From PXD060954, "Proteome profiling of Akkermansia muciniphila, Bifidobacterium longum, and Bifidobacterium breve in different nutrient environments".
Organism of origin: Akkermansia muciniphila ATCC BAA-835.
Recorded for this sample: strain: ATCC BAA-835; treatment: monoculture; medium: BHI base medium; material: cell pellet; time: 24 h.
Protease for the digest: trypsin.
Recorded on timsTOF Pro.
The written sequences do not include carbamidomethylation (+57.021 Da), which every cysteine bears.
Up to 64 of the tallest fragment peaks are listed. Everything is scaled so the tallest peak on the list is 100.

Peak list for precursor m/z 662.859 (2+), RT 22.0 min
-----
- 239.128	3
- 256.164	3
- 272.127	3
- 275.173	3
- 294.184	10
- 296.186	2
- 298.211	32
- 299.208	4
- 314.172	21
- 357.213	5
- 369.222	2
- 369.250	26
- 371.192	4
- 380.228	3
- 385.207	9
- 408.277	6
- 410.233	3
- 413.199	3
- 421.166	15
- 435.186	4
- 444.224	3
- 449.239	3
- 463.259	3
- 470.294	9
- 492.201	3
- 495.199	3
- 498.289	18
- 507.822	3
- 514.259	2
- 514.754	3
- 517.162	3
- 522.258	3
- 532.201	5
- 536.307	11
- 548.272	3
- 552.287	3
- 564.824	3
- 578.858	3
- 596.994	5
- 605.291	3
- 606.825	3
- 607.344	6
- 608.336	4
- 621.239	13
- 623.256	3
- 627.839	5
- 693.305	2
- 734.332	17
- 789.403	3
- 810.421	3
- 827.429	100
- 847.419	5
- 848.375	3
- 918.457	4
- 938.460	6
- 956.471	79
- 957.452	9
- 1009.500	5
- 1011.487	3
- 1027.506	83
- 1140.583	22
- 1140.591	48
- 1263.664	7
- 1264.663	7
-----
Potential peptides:
1) ALLAEYGAEIFK, probability 99%
Mods: none | Theoretical neutral mass: 1323.7075 Da | Matched intensity: 67% | Source protein: Homoserine dehydrogenase (Amuc_1964, B2UNR1) | Protein positions: 108-119 | Stretches of unproven order: A1-L2, Y6-G7, F11-K12
Fragment assignments:
- y7, 827.43
- y9, 1027.51
- y8, 956.47
- y10, 1140.59
- b3, 298.21
- b4, 369.25
- internal LAE, 314.17
- b5, 498.29
- y4, 536.31
- y2, 294.18
- a5, 470.29
- y5, 607.34
- y8-H2O, 938.46
- y9-H2O, 1009.50
- b9, 918.46
- internal GAEI, 371.19
- b8, 789.40
- y9^2+, 514.26